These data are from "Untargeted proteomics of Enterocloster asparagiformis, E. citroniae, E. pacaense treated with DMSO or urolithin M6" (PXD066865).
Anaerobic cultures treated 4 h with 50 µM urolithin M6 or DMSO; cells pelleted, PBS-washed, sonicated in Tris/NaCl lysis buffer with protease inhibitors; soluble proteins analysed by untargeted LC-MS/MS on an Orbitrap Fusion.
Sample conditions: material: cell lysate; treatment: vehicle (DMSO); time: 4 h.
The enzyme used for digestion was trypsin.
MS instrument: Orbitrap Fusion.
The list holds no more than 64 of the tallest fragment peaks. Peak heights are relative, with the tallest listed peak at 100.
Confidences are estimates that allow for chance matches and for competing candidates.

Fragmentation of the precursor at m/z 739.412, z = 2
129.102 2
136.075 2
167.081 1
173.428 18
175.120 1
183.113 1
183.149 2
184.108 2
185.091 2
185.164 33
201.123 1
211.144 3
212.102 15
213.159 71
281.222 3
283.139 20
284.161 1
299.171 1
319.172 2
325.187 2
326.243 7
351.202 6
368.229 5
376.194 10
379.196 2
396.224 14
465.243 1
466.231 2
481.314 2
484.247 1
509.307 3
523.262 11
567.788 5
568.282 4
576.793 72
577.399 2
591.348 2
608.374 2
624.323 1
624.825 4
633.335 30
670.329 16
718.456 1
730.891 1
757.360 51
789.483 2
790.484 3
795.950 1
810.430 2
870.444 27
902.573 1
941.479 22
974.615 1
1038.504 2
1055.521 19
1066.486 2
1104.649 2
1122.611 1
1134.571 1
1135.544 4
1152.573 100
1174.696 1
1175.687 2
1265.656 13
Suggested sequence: IVLPNALSFFGGSR, probability 0.99
Theoretical neutral mass: 1476.8089 Da
Share of listed intensity explained: 89%
Bonds covered: 11 of 13
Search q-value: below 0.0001
Neutral mass: 1476.809 Da
Residues the ladder does not order: I1-V2, G12-S13
Assigned peaks: 175.120 (y1); 183.113 (internal LS-H2O); 183.149 (internal LP-CO); 184.108 (internal PN-CO); 185.164 (a2); 201.123 (internal LS); 211.144 (internal LP); 212.102 (internal PN); 213.159 (b2); 283.139 (internal PNA); 299.171 (internal NAL); 319.172 (y3); 325.187 (internal LPN); 326.243 (b3); 376.194 (y4); 396.224 (internal LPNA); 523.262 (y5); 567.788 (y11-H2O(2+)); 568.282 (y11-NH3(2+)); 576.793 (y11(2+)); 591.348 (b6-NH3); 608.374 (b6); 624.323 (y12-H2O(2+)); 624.825 (y12-NH3(2+)); 633.335 (y12(2+)); 670.329 (y6); 730.891 (prec-NH3(2+)); 757.360 (y7); 790.484 (b8-H2O); 870.444 (y8); 941.479 (y9); 1038.504 (y10-NH3); 1055.521 (y10); 1134.571 (y11-H2O); 1135.544 (y11-NH3); 1152.573 (y11); 1265.656 (y12)